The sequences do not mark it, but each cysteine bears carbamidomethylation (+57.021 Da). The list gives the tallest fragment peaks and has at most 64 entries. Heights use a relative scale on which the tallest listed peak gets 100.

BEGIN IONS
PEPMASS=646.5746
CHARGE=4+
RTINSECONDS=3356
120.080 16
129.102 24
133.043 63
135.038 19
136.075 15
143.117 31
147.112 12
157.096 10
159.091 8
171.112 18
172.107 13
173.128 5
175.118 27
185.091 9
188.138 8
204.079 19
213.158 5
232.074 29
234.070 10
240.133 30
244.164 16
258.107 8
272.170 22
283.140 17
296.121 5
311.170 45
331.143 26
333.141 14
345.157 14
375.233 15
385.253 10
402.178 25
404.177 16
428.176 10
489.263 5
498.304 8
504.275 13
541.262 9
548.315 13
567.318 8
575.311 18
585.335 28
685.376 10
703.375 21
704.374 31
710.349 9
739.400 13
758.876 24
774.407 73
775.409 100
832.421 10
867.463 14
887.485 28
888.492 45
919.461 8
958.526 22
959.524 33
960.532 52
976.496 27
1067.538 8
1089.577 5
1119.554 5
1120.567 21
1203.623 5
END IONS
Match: KGLQASPGQEAPSENLGSFHYLPR
How sure: near certain
Could also be: none
Monoisotopic mass: 2582.2877 Da
Explained intensity: 24%
Backbone bonds with an ion: 15 of 23
Organism: Mus musculus
Peak assignments: 585.335 b6+, 175.118 y1+, 976.496 y8+, 758.876 y13++, 272.170 y2+, 283.140 int PGQ, 120.080 Imm-F, 136.075 Imm-Y, 867.463 b9+, 548.315 y4+, 739.400 b8+, 685.376 y5+, 428.176 int PSEN, 385.253 y3+, 710.349 y12++, 541.262 int PSENL, 567.318 b6-H2O+, 1067.538 b11+, 919.461 y7+, 498.304 b5+, 1089.577 y9+, 1203.623 y10+

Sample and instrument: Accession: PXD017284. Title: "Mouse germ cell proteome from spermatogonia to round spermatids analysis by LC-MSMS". The sample was prepared from Mus musculus. The sample: material: male germ cells; fraction: fraction 3. The proteins had been digested by trypsin. The spectra come from Q Exactive HF, and fragmentation was by HCD.